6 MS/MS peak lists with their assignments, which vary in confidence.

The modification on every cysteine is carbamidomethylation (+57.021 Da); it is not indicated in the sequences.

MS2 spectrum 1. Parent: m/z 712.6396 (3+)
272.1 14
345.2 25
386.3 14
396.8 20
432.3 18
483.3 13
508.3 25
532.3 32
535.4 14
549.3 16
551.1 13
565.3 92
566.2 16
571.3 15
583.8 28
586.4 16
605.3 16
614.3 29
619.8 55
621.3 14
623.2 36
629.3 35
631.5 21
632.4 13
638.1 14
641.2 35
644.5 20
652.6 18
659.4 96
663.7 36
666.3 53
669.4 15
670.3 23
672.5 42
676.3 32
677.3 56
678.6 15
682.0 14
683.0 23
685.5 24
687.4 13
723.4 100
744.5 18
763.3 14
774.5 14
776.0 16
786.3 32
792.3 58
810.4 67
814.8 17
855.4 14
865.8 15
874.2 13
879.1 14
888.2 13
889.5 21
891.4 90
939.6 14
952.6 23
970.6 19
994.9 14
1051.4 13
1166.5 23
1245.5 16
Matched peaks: [(345.2, "y3"), (508.3, "y4"), (565.3, "y5"), (666.3, "y6"), (723.4, "y7"), (810.4, "y8"), (970.6, "y9"), (1245.5, "y11"), (623.2, "y11++"), (672.5, "y12++"), (889.5, "y15++"), (629.3, "b5"), (792.3, "b6"), (396.8, "b6++"), (891.4, "b7"), (1051.4, "b8"), (1166.5, "b9"), (583.8, "b9++"), (663.7, "b10++"), (786.3, "b13++"), (814.8, "b14++"), (566.2, "y5 13C")]
Proposed peptide: DGWNRYVCDCSGTGYLGR 0.99
Mods: only the fixed ones
Share of listed intensity explained: 49%
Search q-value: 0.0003
Observed mass: 2134.897 Da
Stretches of unproven order: D1-W3, N4-R5, L16-R18

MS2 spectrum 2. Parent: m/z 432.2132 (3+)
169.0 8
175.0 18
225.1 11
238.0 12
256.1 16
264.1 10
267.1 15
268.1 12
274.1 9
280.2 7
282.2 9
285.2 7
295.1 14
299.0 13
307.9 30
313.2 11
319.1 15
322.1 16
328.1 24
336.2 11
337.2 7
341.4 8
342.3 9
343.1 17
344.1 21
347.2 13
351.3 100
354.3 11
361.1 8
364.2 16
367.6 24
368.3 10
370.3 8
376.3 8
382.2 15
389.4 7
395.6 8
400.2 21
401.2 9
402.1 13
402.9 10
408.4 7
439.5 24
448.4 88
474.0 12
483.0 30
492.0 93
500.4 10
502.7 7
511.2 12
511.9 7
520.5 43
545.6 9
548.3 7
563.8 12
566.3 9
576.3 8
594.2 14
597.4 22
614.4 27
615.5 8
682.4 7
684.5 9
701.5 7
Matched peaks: [(175.0, "y1"), (274.1, "y2"), (614.4, "y5"), (307.9, "y5++"), (701.5, "y6"), (351.3, "y6++"), (448.4, "y8++"), (492.0, "y9++"), (520.5, "y10++"), (563.8, "y11++"), (169.0, "b2"), (256.1, "b3"), (313.2, "b4"), (400.2, "b5"), (594.2, "b7"), (238.0, "b3-H2O"), (295.1, "b4-H2O"), (382.2, "b5-H2O"), (576.3, "b7-H2O"), (285.2, "a4"), (511.2, "b11++ or y10-H2O++"), (615.5, "y5 13C")]
Proposed peptide: [Gln->pyro-Glu]-QGSGSGHSPSRVR 0.99
Mods: cyclisation to pyroglutamate on the N-terminus
Share of listed intensity explained: 53%
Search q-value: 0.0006
Observed mass: 1293.618 Da
Stretches of unproven order: Q1-G2, G6-H7, P9-R11

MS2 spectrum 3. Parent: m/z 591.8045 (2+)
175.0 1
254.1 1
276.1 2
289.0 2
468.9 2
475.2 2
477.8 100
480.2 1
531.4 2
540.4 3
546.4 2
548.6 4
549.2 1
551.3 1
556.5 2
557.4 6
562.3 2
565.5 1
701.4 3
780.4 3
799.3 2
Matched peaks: [(175.0, "y1"), (276.1, "y2"), (477.8, "y4")]
Proposed peptide: LSLYDLSDTR 0.60
Observed mass: 1181.594 Da

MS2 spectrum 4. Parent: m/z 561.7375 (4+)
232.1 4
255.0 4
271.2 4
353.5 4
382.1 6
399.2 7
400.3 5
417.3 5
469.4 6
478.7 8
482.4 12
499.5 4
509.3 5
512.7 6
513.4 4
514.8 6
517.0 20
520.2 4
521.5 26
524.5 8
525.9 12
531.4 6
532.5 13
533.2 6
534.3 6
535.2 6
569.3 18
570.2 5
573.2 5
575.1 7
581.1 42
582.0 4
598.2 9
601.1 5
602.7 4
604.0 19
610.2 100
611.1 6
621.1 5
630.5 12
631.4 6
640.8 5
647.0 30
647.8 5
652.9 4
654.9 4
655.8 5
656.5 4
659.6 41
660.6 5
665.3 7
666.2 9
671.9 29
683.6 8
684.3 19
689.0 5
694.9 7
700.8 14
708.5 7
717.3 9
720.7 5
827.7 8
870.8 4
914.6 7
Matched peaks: [(482.4, "y4"), (569.3, "y5"), (827.7, "y16++"), (870.8, "y17++"), (581.1, "y17+++"), (671.9, "y20+++"), (700.8, "y21+++"), (232.1, "b3"), (417.3, "b5"), (271.2, "b4-H2O"), (399.2, "b5-H2O"), (610.2, "y12++ or y18+++"), (717.3, "y14++ or b16-H2O++"), (570.2, "y5 13C")]
Proposed peptide: SGSGQSSGYSQHGSGSSHSSGYR 0.98
Mods: none
Share of listed intensity explained: 38%
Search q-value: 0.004
Observed mass: 2242.921 Da
Stretches of unproven order: S1-G2, G4-Q5, G8-H18, S20-R23

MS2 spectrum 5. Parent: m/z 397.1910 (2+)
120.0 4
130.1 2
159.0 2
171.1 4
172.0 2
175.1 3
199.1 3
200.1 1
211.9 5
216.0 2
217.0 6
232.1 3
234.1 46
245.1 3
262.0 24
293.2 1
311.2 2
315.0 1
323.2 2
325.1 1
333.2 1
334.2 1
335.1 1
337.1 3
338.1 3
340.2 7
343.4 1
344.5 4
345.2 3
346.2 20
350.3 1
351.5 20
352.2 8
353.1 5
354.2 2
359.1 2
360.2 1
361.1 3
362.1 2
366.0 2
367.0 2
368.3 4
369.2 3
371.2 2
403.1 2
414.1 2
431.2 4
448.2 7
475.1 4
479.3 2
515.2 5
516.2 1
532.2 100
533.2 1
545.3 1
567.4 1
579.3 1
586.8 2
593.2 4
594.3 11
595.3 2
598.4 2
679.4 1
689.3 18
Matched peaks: none
Proposed peptide: unknown
Observed mass: 792.367 Da

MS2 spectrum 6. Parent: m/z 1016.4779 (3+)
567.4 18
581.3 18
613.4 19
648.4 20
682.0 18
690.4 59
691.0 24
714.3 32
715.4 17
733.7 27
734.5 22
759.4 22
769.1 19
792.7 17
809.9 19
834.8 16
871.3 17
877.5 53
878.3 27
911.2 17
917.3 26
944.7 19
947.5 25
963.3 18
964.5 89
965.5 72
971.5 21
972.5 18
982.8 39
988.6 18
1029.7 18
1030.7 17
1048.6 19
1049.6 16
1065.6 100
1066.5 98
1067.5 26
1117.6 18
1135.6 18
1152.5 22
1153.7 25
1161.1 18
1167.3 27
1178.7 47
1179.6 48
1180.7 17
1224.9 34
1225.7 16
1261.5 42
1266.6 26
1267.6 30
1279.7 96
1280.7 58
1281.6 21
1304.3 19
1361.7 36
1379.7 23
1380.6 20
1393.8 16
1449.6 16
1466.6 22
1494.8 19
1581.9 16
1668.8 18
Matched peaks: [(1135.6, "y10"), (1266.6, "y11"), (691.0, "y12++"), (871.3, "y15++"), (581.3, "y15+++"), (1065.6, "y20++"), (1267.6, "y23++"), (834.8, "b15++"), (1117.6, "y10-H2O"), (988.6, "b8-NH3"), (1449.6, "b13-H2O or y13-H2O")]
Proposed peptide: ELDRYLQSGGGMCLSNMPDTRTLYGGR 0.80
Observed mass: 3046.412 Da

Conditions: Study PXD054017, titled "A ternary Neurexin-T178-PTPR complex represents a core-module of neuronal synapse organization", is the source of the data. Organisms in this study: Mus musculus and Rattus norvegicus. Sample details: material: brain membrane fraction; treatment: affinity purification with anti-NRX1-3; method: Orbitrap Elite, CID top10. Enzyme used for proteolysis: trypsin. Fragment m/z values are accurate only to about 0.5.